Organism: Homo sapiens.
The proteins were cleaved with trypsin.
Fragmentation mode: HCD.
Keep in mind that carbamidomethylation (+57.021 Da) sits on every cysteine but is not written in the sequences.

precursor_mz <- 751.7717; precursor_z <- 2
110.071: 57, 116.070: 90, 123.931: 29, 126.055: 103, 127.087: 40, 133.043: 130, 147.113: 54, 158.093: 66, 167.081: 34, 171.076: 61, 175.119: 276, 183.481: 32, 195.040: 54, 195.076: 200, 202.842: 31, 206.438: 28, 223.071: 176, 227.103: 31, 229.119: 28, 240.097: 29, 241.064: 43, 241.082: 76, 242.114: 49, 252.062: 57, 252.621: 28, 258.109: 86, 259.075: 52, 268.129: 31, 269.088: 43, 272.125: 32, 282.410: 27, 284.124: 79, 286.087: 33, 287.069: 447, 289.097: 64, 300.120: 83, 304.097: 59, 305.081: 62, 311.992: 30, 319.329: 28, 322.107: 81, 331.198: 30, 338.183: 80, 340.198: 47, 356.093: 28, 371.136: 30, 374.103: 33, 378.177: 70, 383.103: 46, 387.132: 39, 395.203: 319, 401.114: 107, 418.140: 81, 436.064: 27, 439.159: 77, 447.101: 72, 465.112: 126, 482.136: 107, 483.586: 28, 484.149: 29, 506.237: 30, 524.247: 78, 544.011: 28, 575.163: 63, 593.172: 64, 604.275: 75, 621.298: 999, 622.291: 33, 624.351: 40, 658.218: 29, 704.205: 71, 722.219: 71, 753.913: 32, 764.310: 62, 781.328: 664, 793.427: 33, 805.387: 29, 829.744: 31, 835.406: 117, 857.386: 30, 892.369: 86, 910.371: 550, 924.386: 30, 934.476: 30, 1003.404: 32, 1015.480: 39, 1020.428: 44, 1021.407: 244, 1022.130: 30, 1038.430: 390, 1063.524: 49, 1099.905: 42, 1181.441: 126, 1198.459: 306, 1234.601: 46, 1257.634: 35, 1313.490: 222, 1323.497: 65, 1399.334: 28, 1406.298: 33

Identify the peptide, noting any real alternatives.
(ac)-M(ox)DCQECPEGYR (near certain)

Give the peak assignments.
621.298,y5
781.328,y6
910.371,y7
287.069,b2-18
1038.430,y8
395.203,y3
1198.459,y9
175.119,y1
1021.407,y8-17
1313.490,y10
133.043,imm C(cam)
1181.441,y9-17
465.112,b3
401.114,b3-64
892.369,y7-18
258.109,int. QE
418.140,int. CQE
338.183,y2
284.124,int. PEG
524.247,y4
241.082,b2-64
604.275,y5-17
447.101,b3-18
722.219,b5
704.205,b5-18
378.177,y3-17
158.093,y1-17
289.097,int. CQ
593.172,b4
575.163,b4-18
764.310,y6-17
305.081,b2
1020.428,y8-18
387.132,int. ECP
227.103,int. PE
506.237,y4-18
658.218,b5-64
240.097,int. QE-18